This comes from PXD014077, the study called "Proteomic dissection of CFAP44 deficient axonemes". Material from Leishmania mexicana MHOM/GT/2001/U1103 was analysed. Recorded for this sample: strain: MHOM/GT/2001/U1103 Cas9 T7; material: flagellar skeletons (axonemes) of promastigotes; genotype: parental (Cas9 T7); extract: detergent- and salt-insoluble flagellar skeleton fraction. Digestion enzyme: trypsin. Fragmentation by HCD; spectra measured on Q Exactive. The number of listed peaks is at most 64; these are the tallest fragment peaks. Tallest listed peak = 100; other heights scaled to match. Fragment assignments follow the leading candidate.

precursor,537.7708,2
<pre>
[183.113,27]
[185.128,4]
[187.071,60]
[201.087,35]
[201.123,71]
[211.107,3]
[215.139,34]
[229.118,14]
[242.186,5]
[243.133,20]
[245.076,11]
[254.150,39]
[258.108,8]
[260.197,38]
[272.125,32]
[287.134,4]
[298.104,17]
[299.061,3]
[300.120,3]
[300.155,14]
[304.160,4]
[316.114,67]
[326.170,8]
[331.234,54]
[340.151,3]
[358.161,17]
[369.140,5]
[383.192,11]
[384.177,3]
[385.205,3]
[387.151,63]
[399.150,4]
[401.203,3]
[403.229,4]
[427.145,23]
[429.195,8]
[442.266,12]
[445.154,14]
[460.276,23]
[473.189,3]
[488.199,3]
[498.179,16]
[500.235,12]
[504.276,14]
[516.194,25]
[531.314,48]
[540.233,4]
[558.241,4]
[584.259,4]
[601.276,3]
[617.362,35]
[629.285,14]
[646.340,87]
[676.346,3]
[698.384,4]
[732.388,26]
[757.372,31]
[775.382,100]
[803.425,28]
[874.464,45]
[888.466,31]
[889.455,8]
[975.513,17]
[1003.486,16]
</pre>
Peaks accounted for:
ion	m/z
y2 +LK	260.197
y3 +A	331.234
y4 +E	460.276
y5 +A	531.314
y6 +D	646.340
y7 +E	775.382
y8 +L	888.466
y9 +D	1003.486
b2 +AD	187.071
b3 +L	300.155
b4 +E	429.195
y2-H2O	242.186
y4-H2O	442.266
y7-H2O	757.372
a4	401.203
internal-AEA	272.125
internal-EDA-H2O	298.104
internal-EDA	316.114
internal-DLE-H2O	340.151
internal-DLE	358.161
internal-AEAL	385.205
internal-DAEA	387.151
internal-EDAE	445.154
internal-DLED	473.189
Potential peptides:
  ADLEDAEALK [almost certain]
Matched intensity: 55%
Bond coverage: 8 of 9
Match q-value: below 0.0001
Protein match: Paraflagellar rod protein 2C (LMXM_16_1430, E9AQV6)
Location: 376-385
Protein's organism: Leishmania mexicana
Order taken from the database: L9-K10